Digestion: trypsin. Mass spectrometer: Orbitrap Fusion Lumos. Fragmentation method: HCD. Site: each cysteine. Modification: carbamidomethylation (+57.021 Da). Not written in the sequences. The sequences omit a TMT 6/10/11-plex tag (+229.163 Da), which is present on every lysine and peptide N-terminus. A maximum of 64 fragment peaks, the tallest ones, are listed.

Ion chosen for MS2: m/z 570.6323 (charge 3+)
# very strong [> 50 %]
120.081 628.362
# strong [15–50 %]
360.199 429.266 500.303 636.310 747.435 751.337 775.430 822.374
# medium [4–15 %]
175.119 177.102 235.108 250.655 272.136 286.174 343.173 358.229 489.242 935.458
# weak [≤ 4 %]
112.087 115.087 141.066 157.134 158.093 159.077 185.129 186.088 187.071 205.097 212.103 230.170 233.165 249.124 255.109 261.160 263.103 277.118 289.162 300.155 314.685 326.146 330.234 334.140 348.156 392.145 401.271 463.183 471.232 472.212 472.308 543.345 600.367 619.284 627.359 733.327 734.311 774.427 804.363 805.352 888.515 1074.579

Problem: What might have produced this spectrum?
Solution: QAAAGFLADFEANR (confidence 99%)

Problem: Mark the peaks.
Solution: 112.087 imm(R-NH3), 120.081 imm(F), 157.134 LA-CO internal, 158.093 y(1)-NH3, 159.077 AD-CO internal, 175.119 y(1), 177.102 GF-CO internal, 185.129 LA internal, 186.088 AN internal, 187.071 AD internal, 205.097 GF internal, 230.170 intact tag, 233.165 FL-CO internal, 235.108 DF-CO internal, 249.124 FE-CO internal, 261.160 FL internal, 263.103 DF internal, 272.136 y(2)-NH3, 277.118 FE internal, 289.162 y(2), 300.155 LAD internal, 330.234 a(1), 334.140 ADF internal, 343.173 y(3)-NH3, 348.156 FEA internal, 358.229 b(1), 360.199 y(3), 392.145 DFE internal, 401.271 a(2), 429.266 b(2), 463.183 ADFE internal, 471.232 y(4)-H2O, 472.212 y(4)-NH3, 472.308 a(3), 489.242 y(4), 500.303 b(3), 600.367 a(5), 619.284 y(5)-NH3, 628.362 b(5), 636.310 y(5), 733.327 y(6)-H2O, 734.311 y(6)-NH3, 747.435 a(6), 751.337 y(6), 775.430 b(6), 804.363 y(7)-H2O, 805.352 y(7)-NH3, 822.374 y(7), 888.515 b(7), 935.458 y(8), 1074.579 b(9)

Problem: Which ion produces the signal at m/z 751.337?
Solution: mz=751.337; ion=y(6); description=the last 6 residues (DFEANR), charge 1+

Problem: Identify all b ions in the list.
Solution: b1, b2, b3, b5, b6, b7 and b9.

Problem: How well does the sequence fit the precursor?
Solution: We calculate m/z 570.6318, so the error is +0.9 ppm.

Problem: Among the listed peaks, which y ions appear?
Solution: y1, y2, y3, y4, y5, y6, y7 and y8.